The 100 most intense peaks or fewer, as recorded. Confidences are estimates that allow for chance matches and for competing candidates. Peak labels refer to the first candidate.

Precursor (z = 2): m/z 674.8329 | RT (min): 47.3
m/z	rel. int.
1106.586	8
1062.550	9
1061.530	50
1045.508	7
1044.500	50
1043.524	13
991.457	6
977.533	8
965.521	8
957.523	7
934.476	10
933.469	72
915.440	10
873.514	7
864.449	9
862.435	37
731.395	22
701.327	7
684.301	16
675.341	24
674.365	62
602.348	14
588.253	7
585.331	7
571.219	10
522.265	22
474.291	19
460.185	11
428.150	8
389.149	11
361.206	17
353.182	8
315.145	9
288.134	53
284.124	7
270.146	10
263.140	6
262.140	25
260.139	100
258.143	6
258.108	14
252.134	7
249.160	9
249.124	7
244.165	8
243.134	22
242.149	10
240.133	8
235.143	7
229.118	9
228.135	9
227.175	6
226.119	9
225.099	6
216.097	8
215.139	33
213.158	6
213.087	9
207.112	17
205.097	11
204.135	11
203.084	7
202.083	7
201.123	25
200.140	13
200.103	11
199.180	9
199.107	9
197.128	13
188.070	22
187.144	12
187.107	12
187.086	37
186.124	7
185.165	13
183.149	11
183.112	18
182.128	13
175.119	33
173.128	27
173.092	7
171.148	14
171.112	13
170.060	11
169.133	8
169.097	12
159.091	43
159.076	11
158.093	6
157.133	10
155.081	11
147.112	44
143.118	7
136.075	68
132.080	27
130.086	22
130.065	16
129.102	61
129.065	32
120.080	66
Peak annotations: 129.102 y1-H2O+, 130.086 y1-NH3+, 147.112 y1+, 159.091 Imm-W, 260.139 a2+, 262.140 y2+, 288.134 b2+, 361.206 y3+, 389.149 internal-MEQ, 460.185 internal-QAME, 474.291 y4+, 522.265 y9-H2O++, 585.331 y5-NH3+, 602.348 y5+, 731.395 y6+, 862.435 y7+, 933.469 y8+, 934.476 y8+ isotope, 1043.524 y9-H2O+, 1044.500 y9-NH3+, 1045.508 y9-NH3+ isotope, 1061.530 y9+
Best match: TWQAMEQLVDK [0.99]
PTMs: none
Precursor mass error: +1.5 ppm
Intensity explained: 39%
Observed mass: 1347.651 Da

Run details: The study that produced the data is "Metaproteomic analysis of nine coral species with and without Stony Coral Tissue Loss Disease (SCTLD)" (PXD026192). The proteins underwent trypsin digestion. The peptides were measured on Orbitrap Fusion Lumos.